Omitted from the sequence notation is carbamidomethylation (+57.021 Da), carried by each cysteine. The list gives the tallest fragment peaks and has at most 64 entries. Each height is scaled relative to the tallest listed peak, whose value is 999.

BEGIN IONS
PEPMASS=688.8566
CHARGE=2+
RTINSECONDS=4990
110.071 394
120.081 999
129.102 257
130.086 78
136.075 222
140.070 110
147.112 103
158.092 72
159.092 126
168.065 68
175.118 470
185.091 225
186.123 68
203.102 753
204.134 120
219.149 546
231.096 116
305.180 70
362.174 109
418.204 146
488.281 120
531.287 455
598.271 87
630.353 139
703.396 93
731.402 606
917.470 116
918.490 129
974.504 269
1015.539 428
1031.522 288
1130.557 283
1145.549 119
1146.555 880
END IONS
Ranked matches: {"FVDPSQGLEVTGK": 0.99}
Mods: none
Precursor error: +0.2 ppm
Bonds covered: 7 of 12
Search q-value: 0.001
Observed mass: 1375.699 Da
Cleavage: one end was not made by the enzyme
Stretches of unproven order: F1-V2, S5-Q6, G7-V10
Peak assignments: 147.112 [y_1]; 204.134 [y_2]; 305.180 [y_3]; 703.396 [y_7]; 918.490 [y_9]; 1015.539 [y_10]; 1130.557 [y_11]; 362.174 [b_3]; 129.102 [y_1-H2O]; 130.086 [y_1-NH3]; 186.123 [y_2-H2O]; 219.149 [a_2]; 120.081 [imm. F]

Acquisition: Digestion: trypsin. Instrument for these spectra: Q Exactive Plus.